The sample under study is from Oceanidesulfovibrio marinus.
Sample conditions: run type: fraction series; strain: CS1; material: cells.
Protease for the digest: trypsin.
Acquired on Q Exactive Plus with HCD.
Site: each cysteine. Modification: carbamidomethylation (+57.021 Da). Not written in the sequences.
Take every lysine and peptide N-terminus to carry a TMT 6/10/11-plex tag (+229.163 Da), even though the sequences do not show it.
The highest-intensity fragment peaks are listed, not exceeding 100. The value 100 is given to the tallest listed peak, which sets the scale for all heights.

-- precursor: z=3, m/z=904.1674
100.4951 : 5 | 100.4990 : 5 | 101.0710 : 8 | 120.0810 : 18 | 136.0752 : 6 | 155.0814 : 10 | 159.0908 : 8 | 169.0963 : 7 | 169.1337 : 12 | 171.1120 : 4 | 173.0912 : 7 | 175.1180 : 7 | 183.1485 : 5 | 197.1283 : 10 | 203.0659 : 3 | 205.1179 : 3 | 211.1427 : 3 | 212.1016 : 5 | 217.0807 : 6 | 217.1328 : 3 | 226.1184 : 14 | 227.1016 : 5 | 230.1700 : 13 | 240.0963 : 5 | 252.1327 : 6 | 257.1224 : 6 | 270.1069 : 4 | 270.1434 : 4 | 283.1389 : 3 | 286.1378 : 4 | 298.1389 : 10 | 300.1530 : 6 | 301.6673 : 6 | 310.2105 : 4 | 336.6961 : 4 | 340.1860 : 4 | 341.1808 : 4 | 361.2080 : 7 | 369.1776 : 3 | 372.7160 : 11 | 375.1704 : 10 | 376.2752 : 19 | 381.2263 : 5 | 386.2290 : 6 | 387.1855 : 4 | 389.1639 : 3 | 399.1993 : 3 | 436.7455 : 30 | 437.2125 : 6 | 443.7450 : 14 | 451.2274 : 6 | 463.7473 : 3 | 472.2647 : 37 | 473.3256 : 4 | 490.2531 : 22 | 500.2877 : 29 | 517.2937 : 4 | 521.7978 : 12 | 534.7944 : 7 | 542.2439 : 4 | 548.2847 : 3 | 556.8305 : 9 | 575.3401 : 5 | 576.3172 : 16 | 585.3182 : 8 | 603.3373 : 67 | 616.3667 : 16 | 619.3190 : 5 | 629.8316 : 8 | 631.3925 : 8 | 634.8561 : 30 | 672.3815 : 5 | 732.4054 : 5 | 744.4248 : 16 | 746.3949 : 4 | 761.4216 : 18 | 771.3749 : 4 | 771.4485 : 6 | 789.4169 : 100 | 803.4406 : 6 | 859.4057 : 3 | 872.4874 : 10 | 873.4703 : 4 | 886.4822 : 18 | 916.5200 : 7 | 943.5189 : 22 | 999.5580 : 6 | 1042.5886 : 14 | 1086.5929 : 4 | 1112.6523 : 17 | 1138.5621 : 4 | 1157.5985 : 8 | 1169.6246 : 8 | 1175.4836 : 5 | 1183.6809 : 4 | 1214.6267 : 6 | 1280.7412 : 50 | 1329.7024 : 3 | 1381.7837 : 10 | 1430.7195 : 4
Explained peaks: y1 +R at 175.12, y4 +LME at 548.28, y5 +A at 619.32, y6 +L at 732.41, y7 +A at 803.44, y8 +I at 916.52, y10 +PV at 1112.65, y10²⁺ at 556.83, y11 +A at 1183.68, y12 +P at 1280.74, y13 +T at 1381.78, b2 +WT at 517.29, b3 +V at 616.37, b4 +Q at 744.42, b5 +Q at 872.49, b6 +A at 943.52, b7 +V at 1042.59, b8 +D at 1157.60, b10 +TA at 1329.70, b11 +T at 1430.72, int(ATP-H2O) at 252.13, int(ATP) at 270.14, int(AVD) at 286.14, int(PVI) at 310.21, int(ATPA) at 341.18, int(AVDT) at 387.19, int(DTAT) at 389.16, immonium Q at 101.07, immonium W at 159.09, cleaved tag at 230.17
Likeliest peptide: WTVQQAVDTATPAPVIALALMER
ID confidence: very high
Share of listed intensity explained: 27% | Bonds covered: 17 of 22 | Protein match: Decarboxylating 6-phosphogluconate dehydrogenase (gnd, A0A6P1ZBD4) | Position in protein: 251-273 | Taxon: Oceanidesulfovibrio marinus | Precursor neutral mass: 2709.480 Da | Residues whose order the peaks leave open: W1-T2, T9-A10, P14-V15, L20-E22